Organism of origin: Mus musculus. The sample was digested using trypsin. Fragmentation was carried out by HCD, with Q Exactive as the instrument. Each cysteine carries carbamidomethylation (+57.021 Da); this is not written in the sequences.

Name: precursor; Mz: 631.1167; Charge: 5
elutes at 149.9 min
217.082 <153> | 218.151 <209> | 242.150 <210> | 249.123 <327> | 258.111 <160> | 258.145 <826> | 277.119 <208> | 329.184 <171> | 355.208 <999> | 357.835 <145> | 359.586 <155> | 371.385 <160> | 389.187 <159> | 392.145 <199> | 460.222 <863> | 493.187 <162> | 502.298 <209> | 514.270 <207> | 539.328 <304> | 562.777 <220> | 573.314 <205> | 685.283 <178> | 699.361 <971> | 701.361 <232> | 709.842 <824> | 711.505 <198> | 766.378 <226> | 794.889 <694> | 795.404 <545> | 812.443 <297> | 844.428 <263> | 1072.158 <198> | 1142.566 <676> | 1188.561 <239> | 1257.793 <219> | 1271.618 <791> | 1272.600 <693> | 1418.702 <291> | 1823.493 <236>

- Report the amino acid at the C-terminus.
  Lysine, written K.

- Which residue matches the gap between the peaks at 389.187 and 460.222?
  Difference 71.035, in line with alanine (A) (residue mass 71.037).

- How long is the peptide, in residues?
  Residues: 29.

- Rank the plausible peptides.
  SAVMALQEASEAYLVGLFEDTNLCAIHAK
Probability: 0.99

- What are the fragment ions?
  218.151 is y2, 355.208 is y3, 539.328 is y5, 699.361 is y6, 812.443 is y7, 514.270 is y9²⁺, 1142.566 is y10, 1271.618 is y11, 1418.702 is y12, 709.842 is y12²⁺, 766.378 is y13²⁺, 794.889 is y14²⁺, 844.428 is y15²⁺, 258.145 is b3, 389.187 is b4, 460.222 is b5, 573.314 is b6, 701.361 is b7, 1188.561 is b12, 795.404 is y7-NH3, 562.777 is y10-H2O²⁺, 217.082 is internal-SE, 242.150 is internal-LQ, 249.123 is internal-FE-CO, 258.111 is internal-QE, 277.119 is internal-FE, 329.184 is internal-TNL, 392.145 is internal-FED

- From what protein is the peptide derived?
  Histone H3.2 (H3c2, P84228), residues 88 to 116; it is shared, with other genes numbering 2.

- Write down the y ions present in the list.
  y2, y3, y5, y6, y7, y9, y10, y11, y12, y13, y14 and y15.